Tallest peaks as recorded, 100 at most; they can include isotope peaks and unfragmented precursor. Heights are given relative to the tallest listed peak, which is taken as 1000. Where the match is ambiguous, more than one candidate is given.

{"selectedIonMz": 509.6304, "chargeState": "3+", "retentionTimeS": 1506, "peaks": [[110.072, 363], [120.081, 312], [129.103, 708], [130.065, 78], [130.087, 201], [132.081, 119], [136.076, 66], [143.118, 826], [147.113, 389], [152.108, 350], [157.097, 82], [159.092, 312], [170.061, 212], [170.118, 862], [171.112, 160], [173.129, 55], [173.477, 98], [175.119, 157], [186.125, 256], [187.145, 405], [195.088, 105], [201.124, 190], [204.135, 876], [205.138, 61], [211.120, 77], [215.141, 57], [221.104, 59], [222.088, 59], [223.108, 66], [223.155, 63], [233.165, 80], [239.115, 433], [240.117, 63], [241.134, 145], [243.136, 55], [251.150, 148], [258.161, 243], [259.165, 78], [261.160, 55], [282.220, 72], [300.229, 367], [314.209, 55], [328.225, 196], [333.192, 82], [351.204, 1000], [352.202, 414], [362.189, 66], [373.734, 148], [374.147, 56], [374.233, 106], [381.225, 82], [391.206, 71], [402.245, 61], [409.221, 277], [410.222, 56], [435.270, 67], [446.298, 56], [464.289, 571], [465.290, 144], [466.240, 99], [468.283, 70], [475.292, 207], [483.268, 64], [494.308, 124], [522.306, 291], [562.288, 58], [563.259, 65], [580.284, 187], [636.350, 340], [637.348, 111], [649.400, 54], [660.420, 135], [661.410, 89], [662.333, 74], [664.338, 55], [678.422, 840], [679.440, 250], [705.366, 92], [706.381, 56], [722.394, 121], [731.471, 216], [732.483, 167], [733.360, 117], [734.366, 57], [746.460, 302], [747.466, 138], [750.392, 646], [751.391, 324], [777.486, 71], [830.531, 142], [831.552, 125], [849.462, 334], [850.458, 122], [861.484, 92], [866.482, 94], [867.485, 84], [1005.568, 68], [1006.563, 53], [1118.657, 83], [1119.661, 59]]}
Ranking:
1) AVTHLNNVK(+86.04)LFGK (90%)
Error: +5.0 ppm
Matched intensity: 63%
Backbone bonds with an ion: 10 of 12
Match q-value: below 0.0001
Protein: Heterogeneous nuclear ribonucleoprotein L-like (Hnrnpll, Q921F4)
Location: 437-449
Taxon: Mus musculus
Residues the ladder does not order: A1-V2, T3-H4
Ions assigned: {"351.204": "y3", "204.135": "y2", "678.422": "y5", "143.118": "a2", "129.103": "y1-H2O", "750.392": "b7", "464.289": "y4", "239.115": "internal-TH", "147.113": "y1", "300.229": "internal-K(+86.04)L-CO", "110.072": "imm H", "636.350": "b6", "849.462": "b8", "751.391": "b7 iso1", "120.081": "imm F", "522.306": "b5", "409.221": "b4", "186.125": "y2-H2O", "475.292": "internal-K(+86.04)LF", "130.087": "y1-NH3", "328.225": "internal-K(+86.04)L", "201.124": "internal-VT", "171.112": "b2", "251.150": "internal-HL", "465.290": "y4 iso1", "494.308": "a5", "850.458": "b8 iso1", "722.394": "a7", "733.360": "b7-NH3", "637.348": "b6 iso1", "466.240": "internal-THLN", "1118.657": "y9", "333.192": "y3-H2O", "381.225": "a4", "233.165": "internal-LF-CO", "211.120": "internal-TH-CO", "777.486": "y6", "391.206": "b4-H2O", "1005.568": "y8", "223.155": "internal-HL-CO", "240.117": "internal-TH iso1", "205.138": "y2 iso1", "1119.661": "y9 iso1", "221.104": "internal-TH-H2O", "734.366": "b7-NH3 iso1", "410.222": "b4 iso1", "261.160": "internal-LF", "173.129": "internal-VT-CO", "314.209": "internal-VK(+86.04)", "1006.563": "y8 iso1"}

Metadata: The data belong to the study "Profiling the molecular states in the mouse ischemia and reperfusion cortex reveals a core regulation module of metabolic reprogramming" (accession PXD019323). Source species: Mus musculus. Digestion enzyme: trypsin. Fragmentation by HCD; spectra measured on Q Exactive Plus.